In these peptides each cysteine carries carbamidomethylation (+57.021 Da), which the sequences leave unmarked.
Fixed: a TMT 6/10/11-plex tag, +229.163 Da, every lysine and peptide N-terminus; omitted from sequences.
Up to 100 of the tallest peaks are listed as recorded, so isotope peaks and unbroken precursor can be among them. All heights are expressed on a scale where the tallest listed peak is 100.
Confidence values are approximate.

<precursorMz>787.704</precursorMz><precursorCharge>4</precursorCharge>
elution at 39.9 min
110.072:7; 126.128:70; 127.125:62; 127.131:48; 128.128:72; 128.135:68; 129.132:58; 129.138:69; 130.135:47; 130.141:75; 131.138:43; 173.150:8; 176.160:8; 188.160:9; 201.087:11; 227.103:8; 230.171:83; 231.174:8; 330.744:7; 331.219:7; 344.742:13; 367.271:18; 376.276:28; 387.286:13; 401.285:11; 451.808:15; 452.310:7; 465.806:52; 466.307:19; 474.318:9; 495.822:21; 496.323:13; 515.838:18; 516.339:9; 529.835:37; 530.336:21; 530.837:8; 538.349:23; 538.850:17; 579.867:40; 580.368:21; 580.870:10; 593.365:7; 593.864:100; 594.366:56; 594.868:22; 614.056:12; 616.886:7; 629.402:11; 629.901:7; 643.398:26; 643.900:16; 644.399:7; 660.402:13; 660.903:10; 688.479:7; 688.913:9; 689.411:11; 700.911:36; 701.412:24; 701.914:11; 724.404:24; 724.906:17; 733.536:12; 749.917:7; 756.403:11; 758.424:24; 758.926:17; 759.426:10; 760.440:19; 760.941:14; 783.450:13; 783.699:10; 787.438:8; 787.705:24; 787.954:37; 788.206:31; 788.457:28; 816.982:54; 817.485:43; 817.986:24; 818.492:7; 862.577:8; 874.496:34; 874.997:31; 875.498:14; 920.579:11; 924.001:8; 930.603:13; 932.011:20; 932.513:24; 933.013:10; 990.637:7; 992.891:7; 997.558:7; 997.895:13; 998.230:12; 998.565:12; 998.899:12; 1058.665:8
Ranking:
#1 TKLEQQVDDLE[Methyl]GSLEQEKK, probability 0.90
Mods: methylation on E11 | Elemental formula: C126[13C]16H239N29[15N]4O45 | Theoretical neutral mass: 3146.7846 Da | Intensity explained: 82% | Bond coverage: 17 of 18 | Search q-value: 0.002 | Order not shown by the fragments: L14-E15
Annotated peaks: 593.864 [b(6)^2], 230.171 [intact tag], 130.141 [reporter], 128.128 [reporter], 126.128 [reporter], 129.138 [reporter], 128.135 [reporter], 127.125 [reporter], 129.132 [reporter], 594.366 [b(6)^2 iso1], 816.982 [y(10)^2], 465.806 [b(4)^2], 127.131 [reporter], 130.135 [reporter], 817.485 [y(10)^2 iso1], 131.138 [reporter], 529.835 [b(5)^2], 787.954 [p^4 iso1], 700.911 [b(8)^2], 874.496 [y(11)^2], 874.997 [y(11)^2 iso1], 788.206 [p^4 iso2], 788.457 [p^4 iso3], 376.276 [y(1)], 643.398 [b(7)^2], 701.412 [b(8)^2 iso1], 758.424 [b(9)^2], 932.513 [y(12)^2 iso1], 817.986 [y(10)^2 iso2], 787.705 [p^4], 594.868 [b(6)^2 iso2], 530.336 [b(5)^2 iso1], 495.822 [y(4)^2], 932.011 [y(12)^2], 760.440 [y(9)^2], 466.307 [b(4)^2 iso1], 367.271 [y(2)^2], 758.926 [b(9)^2 iso1], 643.900 [b(7)^2 iso1], 760.941 [y(9)^2 iso1], 875.498 [y(11)^2 iso2], 344.742 [b(2)^2], 783.450 [p-NH3^4], 930.603 [b(4)], 496.323 [y(4)^2 iso1], 660.402 [y(7)^2], 733.536 [y(2)], 401.285 [b(3)^2], 201.087 [internal E[Methyl]G], 701.914 [b(8)^2 iso2], 689.411 [y(8)^2 iso1], 660.903 [y(7)^2 iso1], 933.013 [y(12)^2 iso2], 759.426 [b(9)^2 iso2], 783.699 [p-NH3^4 iso1], 688.913 [y(8)^2], 1058.665 [b(5)], 231.174 [intact tag iso1], 530.837 [b(5)^2 iso2], 862.577 [y(3)], 990.637 [y(4)], 688.479 [b(2)], 818.492 [y(10)^2 iso3], 644.399 [b(7)^2 iso2], 331.219 [b(1)], 616.886 [y(6)^2], 749.917 [b(9)-NH3^2]

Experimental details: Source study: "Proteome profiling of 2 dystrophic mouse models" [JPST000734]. The sample was taken from Mus musculus. The sample: strain: C57BL/6 background; material: tibialis anterior muscle; health: mixed: healthy and Duchenne muscular dystrophy models; multiplexed genotypes: wild type, mdx, mdx52 (3 mice each); fraction: IEF fraction 49. The peptides result from digestion with trypsin. Fragmentation was carried out by HCD, with Q Exactive as the instrument.